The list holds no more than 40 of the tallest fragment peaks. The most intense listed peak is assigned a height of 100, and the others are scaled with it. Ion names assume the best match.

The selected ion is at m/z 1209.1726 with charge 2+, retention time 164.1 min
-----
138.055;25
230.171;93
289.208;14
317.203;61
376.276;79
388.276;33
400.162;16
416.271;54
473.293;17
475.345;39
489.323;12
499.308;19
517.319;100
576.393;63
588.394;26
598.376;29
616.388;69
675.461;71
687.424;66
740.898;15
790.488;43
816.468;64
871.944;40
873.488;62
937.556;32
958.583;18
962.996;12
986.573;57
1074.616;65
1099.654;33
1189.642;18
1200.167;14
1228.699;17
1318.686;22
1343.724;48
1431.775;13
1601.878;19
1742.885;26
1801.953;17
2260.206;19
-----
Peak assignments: y1 at 376.276, y2 at 475.345, y3 at 576.393, y4 at 675.461, y5 at 790.488, y6 at 937.556, y7 at 1074.616, y8 at 1189.642, y9 at 1318.686, y10 at 1431.775, y12 at 1601.878, y14 at 1801.953, b1 at 317.203, b2 at 416.271, b3 at 517.319, b4 at 616.388, b5 at 687.424, b6 at 816.468, b7 at 873.488, b8 at 986.573, b9 at 1099.654, b10 at 1228.699, b11 at 1343.724, b12++ at 740.898, b14 at 1742.885, b14++ at 871.944, b3-H2O at 499.308, b4-H2O at 598.376, b16-H2O++ at 962.996, a1 at 289.208, a2 at 388.276, a3 at 489.323, a4 at 588.394, a8 at 958.583, prec-H2O++ at 1200.167, DHF internal at 400.162, whole tag at 230.171
Candidates:
1) [TMT6plex]-SVTVAEGLIEDHFDVTVK[TMT6plex] (very strong)
PTMs: a TMT 6/10/11-plex tag on the N-terminus and a TMT 6/10/11-plex tag on K18
Formula: C103[13C]8H179N23[15N]2O34
Error: +2.1 ppm
Cleavages seen: 17 of 17
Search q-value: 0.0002
Source protein: Endoplasmic reticulum aminopeptidase 1 (ERAP1, Q9NZ08)
Protein positions: 224-241

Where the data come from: organism=Homo sapiens. The sample: material: lung tissue; clinical group: never-smoker lung adenocarcinoma without EGFR or ALK alteration; extract: tryptic peptides, high-pH reversed-phase fraction, global proteome; fraction: 9. The peptides come from proteins digested with trypsin. Spectra were recorded on Q Exactive using HCD fragmentation.